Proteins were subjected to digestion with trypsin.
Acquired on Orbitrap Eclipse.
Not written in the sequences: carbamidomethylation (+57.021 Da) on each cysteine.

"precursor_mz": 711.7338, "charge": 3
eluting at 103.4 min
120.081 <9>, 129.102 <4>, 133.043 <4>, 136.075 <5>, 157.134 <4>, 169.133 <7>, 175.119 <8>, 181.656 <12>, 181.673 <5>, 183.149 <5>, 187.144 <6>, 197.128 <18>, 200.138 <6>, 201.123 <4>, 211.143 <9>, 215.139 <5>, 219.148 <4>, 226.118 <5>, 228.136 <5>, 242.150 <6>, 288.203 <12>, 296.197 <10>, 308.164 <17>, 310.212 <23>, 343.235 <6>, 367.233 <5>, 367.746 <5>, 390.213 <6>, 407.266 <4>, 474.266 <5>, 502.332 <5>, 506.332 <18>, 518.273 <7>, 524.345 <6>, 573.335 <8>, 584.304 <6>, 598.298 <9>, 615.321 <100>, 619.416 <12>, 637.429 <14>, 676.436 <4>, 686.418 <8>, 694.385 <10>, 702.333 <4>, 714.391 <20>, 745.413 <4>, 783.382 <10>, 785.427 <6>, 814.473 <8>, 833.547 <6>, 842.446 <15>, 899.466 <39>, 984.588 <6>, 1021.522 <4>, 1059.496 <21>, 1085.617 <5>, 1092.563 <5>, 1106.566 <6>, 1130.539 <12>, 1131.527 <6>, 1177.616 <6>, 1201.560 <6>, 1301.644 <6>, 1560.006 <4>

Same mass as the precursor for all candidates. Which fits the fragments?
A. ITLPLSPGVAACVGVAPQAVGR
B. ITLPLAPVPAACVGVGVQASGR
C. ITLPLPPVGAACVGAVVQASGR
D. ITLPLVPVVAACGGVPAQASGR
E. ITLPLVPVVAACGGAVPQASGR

E, which is ITLPLVPVVAACGGAVPQASGR.

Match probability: 0.98
Peak annotations: 133.043 (immonium C(cam)); 175.119 (y1); 183.149 (internal LP-CO); 187.144 (a2); 197.128 (b2-H2O); 211.143 (internal LP); 215.139 (b2); 226.118 (internal PQ); 228.136 (internal GAV); 242.150 (internal VAA); 296.197 (internal VPV); 308.164 (y6^2+); 310.212 (b3-H2O); 367.233 (internal PVVA); 390.213 (y4); 407.266 (b4-H2O); 506.332 (internal PLVPV); 518.273 (y5); 598.298 (y6-NH3); 615.321 (y6); 619.416 (b6-H2O); 637.429 (b6); 714.391 (y7); 785.427 (y8); 833.547 (b8); 842.446 (y9); 899.466 (y10); 1059.496 (y11); 1130.539 (y12); 1201.560 (y13)
Apparently also in the isolation window: AM[Oxidation]CGLCANGVTGLQLVADLR/3 at m/z 712.35, with 288.203 (y2); 474.266 (y4); 573.335 (y5); 686.418 (y6); 814.473 (y7); 984.588 (y9)